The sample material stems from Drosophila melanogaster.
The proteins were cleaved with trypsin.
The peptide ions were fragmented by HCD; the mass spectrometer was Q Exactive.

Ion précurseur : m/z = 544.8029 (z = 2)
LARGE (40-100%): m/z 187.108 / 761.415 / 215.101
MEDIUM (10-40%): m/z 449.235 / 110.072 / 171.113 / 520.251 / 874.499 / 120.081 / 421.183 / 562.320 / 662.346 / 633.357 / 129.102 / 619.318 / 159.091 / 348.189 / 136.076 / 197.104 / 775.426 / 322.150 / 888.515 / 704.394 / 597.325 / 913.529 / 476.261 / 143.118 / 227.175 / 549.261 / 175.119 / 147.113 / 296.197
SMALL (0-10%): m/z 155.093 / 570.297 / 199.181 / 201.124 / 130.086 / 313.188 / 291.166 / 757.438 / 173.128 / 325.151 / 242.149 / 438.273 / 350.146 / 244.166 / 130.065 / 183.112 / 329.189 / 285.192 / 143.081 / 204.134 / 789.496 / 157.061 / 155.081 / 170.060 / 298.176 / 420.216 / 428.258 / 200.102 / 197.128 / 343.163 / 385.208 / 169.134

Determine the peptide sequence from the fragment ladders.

Neutral mass 1087.591 Da (precursor m/z 544.8029, 2+).

The y-ion series, read from the C-terminus, with a start of 19.018 (water plus a proton):
y1 147.113: +128.095 = K
y2 204.134: +57.021 = G
y3 291.166: +87.032 = S
y4 348.189: +57.023 = G
y5 449.235: +101.046 = T
y6 562.320: +113.085 = L/I
y7 633.357: +71.037 = A
y8 704.394: +71.037 = A
y9 761.415: +57.021 = G
y10 874.499: +113.084 = L/I
From the final y ion to the whole peptide (MH+): 214.10 = a gap that fits D + V (order open)

Reading from the N-terminal end, the b series starts at a proton (1.007):
b2 215.101: +214.094 = a gap that fits D + V (order open)
b4 385.208: +170.107 = a gap that fits A + V, or G + L/I (order open)

These steps get as far as (214.094 Da)LGAALTGSGK, leaving the gaps open. L stands for leucine or isoleucine, which have the same mass.

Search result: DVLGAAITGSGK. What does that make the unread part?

- DV: calculated 214.095, observed 214.094
Whole peptide: calculated 1087.587 Da, measured 1087.591.

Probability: 99%
Interpreted peaks: 129.102: y1-H2O+, 130.086: y1-NH3+, 143.081: AA internal, 143.118: LG-CO internal, 147.113: y1+, 171.113: LG internal, 187.108: a2+, 200.102: GAA internal, 204.134: y2+, 215.101: b2+, 242.149: LGA internal, 291.166: y3+, 313.188: LGAA internal, 348.189: y4+, 385.208: b4+, 449.235: y5+, 562.320: y6+, 633.357: y7+, 704.394: y8+, 761.415: y9+, 874.499: y10+